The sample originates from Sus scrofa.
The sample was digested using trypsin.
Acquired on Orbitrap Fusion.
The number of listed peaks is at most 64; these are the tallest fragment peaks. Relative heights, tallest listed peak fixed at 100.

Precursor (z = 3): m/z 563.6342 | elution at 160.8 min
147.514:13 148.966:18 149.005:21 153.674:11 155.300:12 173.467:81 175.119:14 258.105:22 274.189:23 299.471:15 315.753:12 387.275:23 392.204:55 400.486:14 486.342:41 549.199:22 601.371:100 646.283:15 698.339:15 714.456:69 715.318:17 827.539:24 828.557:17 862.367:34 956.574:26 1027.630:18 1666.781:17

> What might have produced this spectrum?
SC[Carboxymethyl]QTALAEILDVLVR (99%)

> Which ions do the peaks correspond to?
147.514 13 ?
148.966 18 ?
149.005 21 ?
153.674 11 ?
155.300 12 ?
173.467 81 ?
175.119 14 y1
258.105 22 ?
274.189 23 y2
299.471 15 ?
315.753 12 ?
387.275 23 y3
392.204 55 ?
400.486 14 ?
486.342 41 y4
549.199 22 b5
601.371 100 y5
646.283 15 ?
698.339 15 ?
714.456 69 y6
715.318 17 b7-H2O
827.539 24 y7
828.557 17 ?
862.367 34 b8
956.574 26 y8
1027.630 18 y9
1666.781 17 ?

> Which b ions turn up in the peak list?
b5 and b8.

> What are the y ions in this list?
y1, y2, y3, y4, y5, y6, y7, y8 and y9.

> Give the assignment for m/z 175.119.
The identity of the m/z 175.119 peak is y1: the last residue (R), charge 1+.